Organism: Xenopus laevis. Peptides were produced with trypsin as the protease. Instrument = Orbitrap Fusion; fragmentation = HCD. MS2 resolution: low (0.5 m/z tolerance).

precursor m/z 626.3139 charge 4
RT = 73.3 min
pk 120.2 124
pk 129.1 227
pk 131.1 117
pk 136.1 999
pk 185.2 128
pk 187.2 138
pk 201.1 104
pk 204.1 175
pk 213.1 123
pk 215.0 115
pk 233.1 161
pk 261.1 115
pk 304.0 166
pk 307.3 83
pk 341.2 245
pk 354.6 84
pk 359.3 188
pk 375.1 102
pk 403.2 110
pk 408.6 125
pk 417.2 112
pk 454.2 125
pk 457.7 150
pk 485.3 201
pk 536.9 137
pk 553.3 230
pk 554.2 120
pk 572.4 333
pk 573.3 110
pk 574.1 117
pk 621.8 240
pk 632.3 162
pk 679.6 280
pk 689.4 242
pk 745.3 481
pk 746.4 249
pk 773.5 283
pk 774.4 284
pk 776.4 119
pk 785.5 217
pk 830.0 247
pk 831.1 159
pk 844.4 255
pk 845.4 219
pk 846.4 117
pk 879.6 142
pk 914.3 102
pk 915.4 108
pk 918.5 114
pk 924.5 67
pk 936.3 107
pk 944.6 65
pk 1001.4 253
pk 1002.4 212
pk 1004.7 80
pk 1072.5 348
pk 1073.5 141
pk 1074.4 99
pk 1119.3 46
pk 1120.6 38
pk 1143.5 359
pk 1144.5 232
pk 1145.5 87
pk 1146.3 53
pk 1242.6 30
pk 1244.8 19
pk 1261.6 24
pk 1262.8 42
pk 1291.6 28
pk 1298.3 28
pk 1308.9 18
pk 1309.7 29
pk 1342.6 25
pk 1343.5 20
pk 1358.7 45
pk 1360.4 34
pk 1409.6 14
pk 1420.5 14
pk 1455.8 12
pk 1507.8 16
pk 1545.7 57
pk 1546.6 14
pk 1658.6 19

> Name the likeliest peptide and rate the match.
1. AGYPDKIVIGMDVAASEFYRDGK [very strong]

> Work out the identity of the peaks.
204.1: y2 | 785.5: y6 | 914.3: y7 | 457.7: y7++ | 1001.4: y8 | 1072.5: y9 | 536.9: y9++ | 1143.5: y10 | 572.4: y10++ | 679.6: y12++ | 1545.7: y14 | 773.5: y14++ | 830.0: y15++ | 879.6: y16++ | 936.3: y17++ | 129.1: b2 | 632.3: b6 | 844.4: b8 | 1342.6: b13-NH3 | 745.3: b7 or y13++ | 120.2: F immonium | 136.1: Y immonium | 1073.5: y9 M+1 | 1144.5: y10 M+1 | 1343.5: b13-NH3 M+1 | 1546.6: y14 M+1

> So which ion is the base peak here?
The annotation at m/z 136.1 is Y immonium, which stands for the immonium ion of tyrosine.

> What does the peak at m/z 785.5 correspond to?
Peak at m/z 785.5, assigned y6: the last 6 residues (FYRDGK), charge 1+.